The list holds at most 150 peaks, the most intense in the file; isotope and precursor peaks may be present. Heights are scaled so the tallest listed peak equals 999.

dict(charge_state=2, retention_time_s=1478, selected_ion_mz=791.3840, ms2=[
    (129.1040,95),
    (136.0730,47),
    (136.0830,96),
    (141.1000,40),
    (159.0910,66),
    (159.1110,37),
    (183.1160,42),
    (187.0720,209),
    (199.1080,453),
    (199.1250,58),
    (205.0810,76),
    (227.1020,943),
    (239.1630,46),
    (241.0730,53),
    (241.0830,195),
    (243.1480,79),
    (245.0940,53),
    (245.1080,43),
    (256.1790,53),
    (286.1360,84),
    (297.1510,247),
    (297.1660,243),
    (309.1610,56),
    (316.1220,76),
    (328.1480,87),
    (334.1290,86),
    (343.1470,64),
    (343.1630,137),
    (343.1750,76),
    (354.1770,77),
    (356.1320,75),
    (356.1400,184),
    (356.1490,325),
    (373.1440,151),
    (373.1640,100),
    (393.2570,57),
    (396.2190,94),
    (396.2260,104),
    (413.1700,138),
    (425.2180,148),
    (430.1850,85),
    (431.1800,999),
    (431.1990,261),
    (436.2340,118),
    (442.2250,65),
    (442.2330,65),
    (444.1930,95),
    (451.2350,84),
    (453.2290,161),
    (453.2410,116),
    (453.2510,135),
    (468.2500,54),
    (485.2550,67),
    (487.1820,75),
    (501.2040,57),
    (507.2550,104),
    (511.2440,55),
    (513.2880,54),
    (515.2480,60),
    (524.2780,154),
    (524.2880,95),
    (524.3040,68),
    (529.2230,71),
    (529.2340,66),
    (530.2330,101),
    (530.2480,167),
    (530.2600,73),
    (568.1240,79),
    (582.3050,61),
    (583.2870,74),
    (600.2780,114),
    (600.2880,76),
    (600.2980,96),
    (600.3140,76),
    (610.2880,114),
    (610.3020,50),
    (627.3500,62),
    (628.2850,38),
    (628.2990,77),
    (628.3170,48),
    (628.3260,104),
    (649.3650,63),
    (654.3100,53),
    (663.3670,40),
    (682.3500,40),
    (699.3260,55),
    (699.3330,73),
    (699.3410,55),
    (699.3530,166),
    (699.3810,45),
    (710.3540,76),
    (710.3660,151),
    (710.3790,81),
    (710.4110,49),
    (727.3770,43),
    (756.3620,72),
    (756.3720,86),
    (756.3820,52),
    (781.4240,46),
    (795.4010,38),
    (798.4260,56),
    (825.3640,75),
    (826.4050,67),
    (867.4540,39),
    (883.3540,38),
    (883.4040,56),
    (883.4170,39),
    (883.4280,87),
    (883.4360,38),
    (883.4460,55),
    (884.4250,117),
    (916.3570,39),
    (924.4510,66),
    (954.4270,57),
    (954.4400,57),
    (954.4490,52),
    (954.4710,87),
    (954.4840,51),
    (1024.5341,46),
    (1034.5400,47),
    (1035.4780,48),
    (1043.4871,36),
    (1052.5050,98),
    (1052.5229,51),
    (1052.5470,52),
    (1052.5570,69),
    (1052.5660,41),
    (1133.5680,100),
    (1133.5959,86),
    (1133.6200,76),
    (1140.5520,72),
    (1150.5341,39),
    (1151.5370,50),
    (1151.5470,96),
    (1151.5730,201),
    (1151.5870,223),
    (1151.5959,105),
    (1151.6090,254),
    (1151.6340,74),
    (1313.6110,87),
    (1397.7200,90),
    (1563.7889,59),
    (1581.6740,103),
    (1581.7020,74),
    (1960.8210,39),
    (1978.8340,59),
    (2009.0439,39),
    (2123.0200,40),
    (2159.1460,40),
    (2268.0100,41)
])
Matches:
1. GVVDAWAGPAQVPEEG (confidence 99%)
Modified residues: none | Precursor error: +4.0 ppm | Share of listed intensity explained: 26% | Cleavages seen: 9 of 15 | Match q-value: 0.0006 | Source protein: Leukosialin (SPN, P16150) | Location: 298-313 | Residues the ladder does not order: G1-A5, P9-A10, E15-G16
Fragment matches: y2 +EG = 205.0810, y3 +E = 334.1290, y4 +P = 431.1800, y5 +V = 530.2480, y8 +PAQ = 826.4050, y9 +G = 883.4040, y10 +A = 954.4400, y11 +W = 1140.5520, b5 = 442.2330, b6 +W = 628.2990, b7 +A = 699.3530, b8 +G = 756.3720, b10 +PA = 924.4510, b11 +Q = 1052.5050, b12 +V = 1151.5870, y2-H2O = 187.0720, y4-H2O = 413.1700, b6-H2O = 610.2880, b11-NH3 = 1035.4780, b12-H2O = 1133.5680, a2 = 129.1040, a6 = 600.3140, int GPAQ = 354.1770, int PEE = 356.1490, int PAQV = 396.2260, int DAWA = 444.1930, W immonium = 159.0910

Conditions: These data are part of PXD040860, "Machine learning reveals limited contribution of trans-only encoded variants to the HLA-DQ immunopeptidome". The sample comes from Homo sapiens. Experimental condition: run type: fraction series; strain: IHW09090; material: HLA-homozygous B lymphoblastoid cells; medium: RPMI with 15% fetal bovine serum and sodium pyruvate; extract: HLA-DQ-bound peptides (SPVL3 antibody affinity eluate); fraction: RP-HPLC fraction 22. No digest: the peptides were measured without adding a protease. Data acquired on TripleTOF 5600.